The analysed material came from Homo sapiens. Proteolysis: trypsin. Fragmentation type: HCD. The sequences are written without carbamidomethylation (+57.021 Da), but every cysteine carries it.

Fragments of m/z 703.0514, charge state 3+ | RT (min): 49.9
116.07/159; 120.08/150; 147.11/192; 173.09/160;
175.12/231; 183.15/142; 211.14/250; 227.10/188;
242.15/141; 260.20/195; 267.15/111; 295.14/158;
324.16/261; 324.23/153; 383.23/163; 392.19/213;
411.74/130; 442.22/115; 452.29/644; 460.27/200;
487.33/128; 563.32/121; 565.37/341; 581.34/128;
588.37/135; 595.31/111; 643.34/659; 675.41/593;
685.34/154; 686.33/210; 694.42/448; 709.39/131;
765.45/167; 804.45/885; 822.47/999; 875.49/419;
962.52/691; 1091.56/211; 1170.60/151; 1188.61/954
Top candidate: PLLQIEAGPPESAESTNILK (99%)
Elemental formula: C93H155N23O32; Precursor error: +5.5 ppm; Share of listed intensity explained: 78%; Bond coverage: 17 of 19; Species: Homo sapiens; Residues the ladder does not order: P1-L2, N17-I18
Labelled peaks:
* 147.11 = y1
* 183.15 = a2
* 211.14 = b2
* 227.10 = internal PE
* 242.15 = internal LQ
* 260.20 = y2
* 324.16 = internal PPE
* 324.23 = b3
* 452.29 = b4
* 487.33 = y4
* 565.37 = b5
* 588.37 = y5
* 595.31 = y17+++
* 643.34 = y12++
* 675.41 = y6
* 694.42 = b6
* 765.45 = b7
* 804.45 = y7
* 822.47 = b8
* 875.49 = y8
* 962.52 = y9
* 1091.56 = y10
* 1170.60 = y11-H2O
* 1188.61 = y11